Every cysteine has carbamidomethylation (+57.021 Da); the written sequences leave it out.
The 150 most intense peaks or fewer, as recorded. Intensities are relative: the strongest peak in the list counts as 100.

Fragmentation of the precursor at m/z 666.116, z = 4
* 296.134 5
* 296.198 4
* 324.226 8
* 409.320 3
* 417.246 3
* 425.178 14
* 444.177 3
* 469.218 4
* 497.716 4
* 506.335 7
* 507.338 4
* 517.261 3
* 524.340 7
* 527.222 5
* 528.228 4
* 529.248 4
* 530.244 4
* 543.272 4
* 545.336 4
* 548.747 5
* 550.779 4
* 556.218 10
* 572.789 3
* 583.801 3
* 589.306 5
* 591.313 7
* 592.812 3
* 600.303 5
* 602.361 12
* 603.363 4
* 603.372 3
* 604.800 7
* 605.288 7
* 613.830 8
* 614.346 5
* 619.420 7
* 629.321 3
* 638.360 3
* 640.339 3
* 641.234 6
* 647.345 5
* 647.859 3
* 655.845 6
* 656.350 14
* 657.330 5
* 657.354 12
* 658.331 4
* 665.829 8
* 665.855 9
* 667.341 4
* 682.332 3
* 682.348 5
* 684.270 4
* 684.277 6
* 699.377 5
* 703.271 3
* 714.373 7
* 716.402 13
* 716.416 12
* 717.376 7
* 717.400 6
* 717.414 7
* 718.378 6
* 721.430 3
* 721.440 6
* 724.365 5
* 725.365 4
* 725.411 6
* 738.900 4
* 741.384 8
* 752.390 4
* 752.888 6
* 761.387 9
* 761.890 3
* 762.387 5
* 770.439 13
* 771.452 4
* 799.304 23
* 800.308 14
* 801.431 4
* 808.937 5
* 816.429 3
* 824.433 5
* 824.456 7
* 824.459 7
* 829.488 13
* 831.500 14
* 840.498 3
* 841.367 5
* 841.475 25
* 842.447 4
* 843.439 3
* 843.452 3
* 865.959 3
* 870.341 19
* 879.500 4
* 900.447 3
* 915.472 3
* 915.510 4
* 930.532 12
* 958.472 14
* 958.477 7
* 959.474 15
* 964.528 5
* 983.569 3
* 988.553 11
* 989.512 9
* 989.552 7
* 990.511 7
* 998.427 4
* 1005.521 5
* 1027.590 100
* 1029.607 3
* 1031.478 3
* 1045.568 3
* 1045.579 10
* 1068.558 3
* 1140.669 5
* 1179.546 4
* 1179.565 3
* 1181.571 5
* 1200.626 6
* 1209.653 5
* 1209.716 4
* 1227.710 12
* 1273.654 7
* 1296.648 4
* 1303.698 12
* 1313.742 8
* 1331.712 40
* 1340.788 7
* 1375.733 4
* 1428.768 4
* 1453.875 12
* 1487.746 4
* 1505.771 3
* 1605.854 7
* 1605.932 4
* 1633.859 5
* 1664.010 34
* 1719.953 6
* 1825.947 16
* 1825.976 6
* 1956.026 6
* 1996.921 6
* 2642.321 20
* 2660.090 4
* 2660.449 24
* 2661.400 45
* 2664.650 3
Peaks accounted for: 417.246: y3 +IER | 545.336: y4 +K | 602.361: y5 +G | 716.402: y6 +N | 829.488: y7 +L | 930.532: y8 +T | 1027.590: y9 +P | 1140.669: y10 +I | 1227.710: y11 +S | 1340.788: y12 +I | 1453.875: y13 +I | 1664.010: y15 +PI | 296.134: b3 +SAH | 425.178: b4 +E | 556.218: b5 +M | 684.277: b7 +GA | 799.304: b8 +D | 870.341: b9 +A | 998.427: b10 +K | 761.387: b15(2+) | 699.377: y6-17 | 752.390: b15-18(2+) | 808.937: b16-18(2+) | 964.528: b19-18(2+) | 324.226: int. PII | 524.340: int. PIIIS | 603.363: y5 iso1 | 717.400: y6 iso1 | 752.888: b15-18(2+) iso1 | 761.890: b15(2+) iso1 | 762.387: b15(2+) iso2 | 800.308: b8 iso1
Candidate: SAHEMGADAKPIIISIPTLNGKIER [secure, 99%]
Theoretical neutral mass: 2660.4320 Da
Intensity explained: 33%
Backbone bonds with an ion: 18 of 24
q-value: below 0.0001
Residues whose order the peaks leave open: S1-H3, G6-A7, P11-I12, I23-R25

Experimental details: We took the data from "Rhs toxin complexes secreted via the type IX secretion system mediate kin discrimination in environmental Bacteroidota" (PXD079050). In terms of species, the sample is from Chryseobacterium nematophagum. Sample details: material: culture supernatant (secreted proteins); genotype: wild type; time: overnight culture; extract: TCA precipitation. Cleavage enzyme: trypsin. The measurements were made on timsTOF HT.